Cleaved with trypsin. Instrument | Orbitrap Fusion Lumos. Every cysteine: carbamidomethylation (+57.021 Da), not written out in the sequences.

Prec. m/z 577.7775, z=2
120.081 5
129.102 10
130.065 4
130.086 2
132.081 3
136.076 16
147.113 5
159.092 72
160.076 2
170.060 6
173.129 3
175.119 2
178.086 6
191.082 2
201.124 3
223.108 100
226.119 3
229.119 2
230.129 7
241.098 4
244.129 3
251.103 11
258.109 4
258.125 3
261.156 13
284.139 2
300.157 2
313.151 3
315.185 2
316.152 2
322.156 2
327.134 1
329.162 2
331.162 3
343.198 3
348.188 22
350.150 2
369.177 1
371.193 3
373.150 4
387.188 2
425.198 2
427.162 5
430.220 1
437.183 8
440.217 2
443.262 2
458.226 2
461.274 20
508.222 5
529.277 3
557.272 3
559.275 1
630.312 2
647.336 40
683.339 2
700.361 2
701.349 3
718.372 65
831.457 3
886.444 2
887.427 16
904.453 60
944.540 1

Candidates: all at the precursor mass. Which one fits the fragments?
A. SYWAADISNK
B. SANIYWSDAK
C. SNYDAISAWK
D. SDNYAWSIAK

Candidate A. Matched b and y fragment ions: 10 for A, 1 for B, 1 for C and 1 for D.

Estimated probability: 99%
Peak assignments: 223.108 = a2; 159.092 = imm W; 718.372 = y7; 904.453 = y8; 647.336 = y6; 348.188 = y3; 461.274 = y4; 887.427 = y8-NH3; 136.076 = imm Y; 261.156 = y2; 251.103 = b2; 129.102 = y1-H2O; 437.183 = b3; 230.129 = int(WA-CO); 508.222 = b4; 147.113 = y1; 258.109 = int(AAD); 244.129 = y2-NH3; 258.125 = int(WA); 371.193 = int(AADI); 201.124 = int(IS); 331.162 = y3-NH3; 173.129 = int(IS-CO); 701.349 = y7-NH3; 630.312 = y6-NH3; 300.157 = int(ADI); 387.188 = int(ADIS); 886.444 = y8-H2O; 322.156 = int(YW-CO); 700.361 = y7-H2O; 130.086 = y1-NH3; 229.119 = int(DI); 350.150 = int(YW); 329.162 = int(WAA); 443.262 = y4-H2O; 316.152 = int(DIS); 559.275 = y5-NH3